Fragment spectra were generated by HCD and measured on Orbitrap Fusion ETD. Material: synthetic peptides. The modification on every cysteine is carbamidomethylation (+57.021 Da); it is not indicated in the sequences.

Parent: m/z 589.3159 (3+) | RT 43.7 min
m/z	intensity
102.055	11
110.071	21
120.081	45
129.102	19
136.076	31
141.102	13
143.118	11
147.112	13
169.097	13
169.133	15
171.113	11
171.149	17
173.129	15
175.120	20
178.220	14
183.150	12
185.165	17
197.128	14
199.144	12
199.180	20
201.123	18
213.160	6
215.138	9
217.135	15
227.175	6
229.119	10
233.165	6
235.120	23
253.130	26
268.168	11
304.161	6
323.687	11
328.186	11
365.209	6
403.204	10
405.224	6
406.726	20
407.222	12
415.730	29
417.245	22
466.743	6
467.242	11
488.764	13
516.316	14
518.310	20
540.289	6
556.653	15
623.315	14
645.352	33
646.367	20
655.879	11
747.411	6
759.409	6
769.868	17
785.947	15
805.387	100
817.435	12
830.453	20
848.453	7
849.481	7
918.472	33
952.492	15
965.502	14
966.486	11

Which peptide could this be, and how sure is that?
PHVALQTTICEVLER [secure, 99%]

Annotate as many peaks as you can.
102.06 is immonium E, 110.07 is immonium H, 175.12 is y1+, 235.12 is b2+, 304.16 is y2+, 323.69 is b6++, 365.21 is b7-H2O++, 403.20 is y6++, 405.22 is b4+, 415.73 is b8-H2O++, 417.25 is y3+, 516.32 is y4+, 518.31 is b5+, 645.35 is y5+, 646.37 is b6+, 747.41 is b7+, 805.39 is y6+, 830.45 is b8-H2O+, 848.45 is b8+, 918.47 is y7+

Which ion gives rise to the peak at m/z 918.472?
m/z 918.472 is identified as y7+, representing the last 7 residues (ICEVLER), charge 1+.

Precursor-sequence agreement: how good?
Against the calculated m/z of 589.3137, the error is +3.7 ppm.